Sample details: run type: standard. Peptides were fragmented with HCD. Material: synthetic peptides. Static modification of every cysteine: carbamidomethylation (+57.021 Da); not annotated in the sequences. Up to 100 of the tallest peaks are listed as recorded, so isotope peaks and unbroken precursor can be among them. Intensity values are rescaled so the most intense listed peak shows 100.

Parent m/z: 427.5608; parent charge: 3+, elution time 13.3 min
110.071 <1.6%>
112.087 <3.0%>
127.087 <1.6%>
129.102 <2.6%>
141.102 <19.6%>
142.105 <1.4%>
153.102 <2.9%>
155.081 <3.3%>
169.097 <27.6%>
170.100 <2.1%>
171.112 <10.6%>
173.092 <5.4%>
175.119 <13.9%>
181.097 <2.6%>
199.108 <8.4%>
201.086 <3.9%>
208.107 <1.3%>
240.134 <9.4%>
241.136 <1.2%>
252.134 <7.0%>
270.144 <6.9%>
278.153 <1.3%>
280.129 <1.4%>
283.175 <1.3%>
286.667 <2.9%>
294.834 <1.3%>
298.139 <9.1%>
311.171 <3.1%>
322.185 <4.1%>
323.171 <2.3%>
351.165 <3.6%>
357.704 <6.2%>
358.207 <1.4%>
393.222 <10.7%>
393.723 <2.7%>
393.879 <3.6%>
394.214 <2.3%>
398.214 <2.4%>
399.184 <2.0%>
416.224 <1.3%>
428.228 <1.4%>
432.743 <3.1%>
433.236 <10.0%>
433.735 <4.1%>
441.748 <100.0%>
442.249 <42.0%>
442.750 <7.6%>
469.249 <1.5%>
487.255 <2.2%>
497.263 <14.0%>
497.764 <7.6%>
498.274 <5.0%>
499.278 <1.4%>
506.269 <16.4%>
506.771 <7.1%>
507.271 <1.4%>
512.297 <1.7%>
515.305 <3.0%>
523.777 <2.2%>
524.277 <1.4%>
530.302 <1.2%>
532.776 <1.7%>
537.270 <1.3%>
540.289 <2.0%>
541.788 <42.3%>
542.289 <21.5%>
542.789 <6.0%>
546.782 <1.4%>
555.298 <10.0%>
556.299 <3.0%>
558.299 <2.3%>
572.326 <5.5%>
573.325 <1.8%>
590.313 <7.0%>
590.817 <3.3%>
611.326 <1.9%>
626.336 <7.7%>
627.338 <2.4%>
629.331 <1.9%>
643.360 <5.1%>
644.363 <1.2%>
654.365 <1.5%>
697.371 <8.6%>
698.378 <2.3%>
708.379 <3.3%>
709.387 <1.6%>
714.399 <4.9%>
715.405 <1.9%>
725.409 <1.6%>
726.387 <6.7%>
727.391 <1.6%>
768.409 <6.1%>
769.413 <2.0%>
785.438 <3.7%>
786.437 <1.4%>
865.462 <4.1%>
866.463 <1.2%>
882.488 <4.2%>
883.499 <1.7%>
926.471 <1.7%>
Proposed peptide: TPAEPAAAGPSRR - 0.99
Monoisotopic mass: 1279.6633 Da | Error: -2.1 ppm
Peak annotations: y9++ (441.748), y11++ (541.788), y9++ isotope (442.249), int PA (169.097), y11++ isotope (542.289), int PA-CO (141.102), y10++ (506.269), y10-H2O++ (497.263), y1 (175.119), y8++ (393.222), a2 (171.112), y5-NH3 (555.298), y9-NH3++ (433.236), int PAA (240.134), int PAE (298.139), y7-NH3 (697.371), b2 (199.108), y6-NH3 (626.336), y10-H2O++ isotope (497.764), y9++ 2nd isotope (442.750), y10++ isotope (506.771), y12++ (590.313), b3-H2O (252.134), b3 (270.144), y7++ (357.704), y8-NH3 (768.409), y11++ 2nd isotope (542.789), y5 (572.326), int AE-CO (173.092), y6 (643.360), y4-NH3 (498.274), y7 (714.399), y9 (882.488), y6++ (322.185), y9-NH3++ isotope (433.735), y9-NH3 (865.462), int AE (201.086), y8 (785.438), y12+++ (393.879), y12++ isotope (590.817), int GP (155.081), y9-H2O++ (432.743), int PAAA (311.171), immonium R-NH3 (112.087), y4 (515.305), y5-NH3 isotope (556.299), y5++ (286.667), y8++ isotope (393.723), b2-H2O (181.097), int GPSR (398.214), y6-NH3 isotope (627.338), y7-NH3 isotope (698.378), y12+++ isotope (394.214), int PA isotope (170.100), y8-NH3 isotope (769.413), b4 (399.184), y7 isotope (715.405), y5 isotope (573.325), y9 isotope (883.499), int GP-CO (127.087), y7++ isotope (358.207), y4-NH3 isotope (499.278), int PAE-H2O (280.129), int PA-CO isotope (142.105), y8 isotope (786.437), y10++ 2nd isotope (507.271), int PAEPAA (537.270), y5-NH3++ (278.153), int PAA isotope (241.136), y6 isotope (644.363), y9-NH3 isotope (866.463)